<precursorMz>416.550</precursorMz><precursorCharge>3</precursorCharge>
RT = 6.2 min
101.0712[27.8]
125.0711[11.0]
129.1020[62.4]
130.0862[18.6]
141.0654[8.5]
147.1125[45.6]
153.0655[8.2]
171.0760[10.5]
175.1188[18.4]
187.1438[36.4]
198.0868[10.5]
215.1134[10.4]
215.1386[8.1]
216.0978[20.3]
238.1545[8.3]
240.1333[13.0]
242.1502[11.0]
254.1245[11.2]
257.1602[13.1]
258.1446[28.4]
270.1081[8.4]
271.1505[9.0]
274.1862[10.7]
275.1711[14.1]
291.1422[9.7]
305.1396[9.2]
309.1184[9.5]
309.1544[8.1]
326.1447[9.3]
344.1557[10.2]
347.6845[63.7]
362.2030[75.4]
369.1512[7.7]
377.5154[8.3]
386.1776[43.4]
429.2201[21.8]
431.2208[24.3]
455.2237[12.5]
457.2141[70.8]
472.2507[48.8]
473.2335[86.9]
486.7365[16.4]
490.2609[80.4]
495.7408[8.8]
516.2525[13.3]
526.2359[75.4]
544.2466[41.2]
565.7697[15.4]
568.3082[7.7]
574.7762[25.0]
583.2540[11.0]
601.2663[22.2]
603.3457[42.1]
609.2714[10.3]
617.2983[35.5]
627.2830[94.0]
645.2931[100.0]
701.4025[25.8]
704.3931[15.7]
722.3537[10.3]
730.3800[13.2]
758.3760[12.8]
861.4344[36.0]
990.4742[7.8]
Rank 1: NRDASTLQSQK (prob. 99%)
PTMs: none | Chemical formula: C49H86N18O20 | Bond coverage: 9 of 10 | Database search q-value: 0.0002
Peak labels: y1 = 147.11, y2 = 275.17, y3 = 362.20, y4 = 490.26, y5 = 603.35, y6 = 704.39, b2 = 271.15, b3 = 386.18, b4 = 457.21, b5 = 544.25, b6 = 645.29, b7 = 758.38, y1-H2O = 129.10, y1-NH3 = 130.09, y2-H2O = 257.16, y2-NH3 = 258.14, y4-H2O = 472.25, y4-NH3 = 473.23, b2-NH3 = 254.12, b3-NH3 = 369.15, b5-H2O = 526.24, b6-H2O = 627.28, a4 = 429.22, a5 = 516.25, a6 = 617.30, a7 = 730.38, internal TL-CO = 187.14, internal QS-H2O = 198.09, internal TL = 215.14, internal QS = 216.10, internal LQ = 242.15, internal QSQ-H2O = 326.14, internal QSQ = 344.16, Q immonium = 101.07

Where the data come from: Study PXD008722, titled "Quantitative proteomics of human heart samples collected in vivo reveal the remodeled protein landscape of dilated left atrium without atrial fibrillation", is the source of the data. This one is from Homo sapiens. Sample conditions: material: right atrium biopsy; clinical group: mitral valve regurgitation; fraction: 8. The protease here was trypsin. Which instrument and fragmentation? Q Exactive and HCD.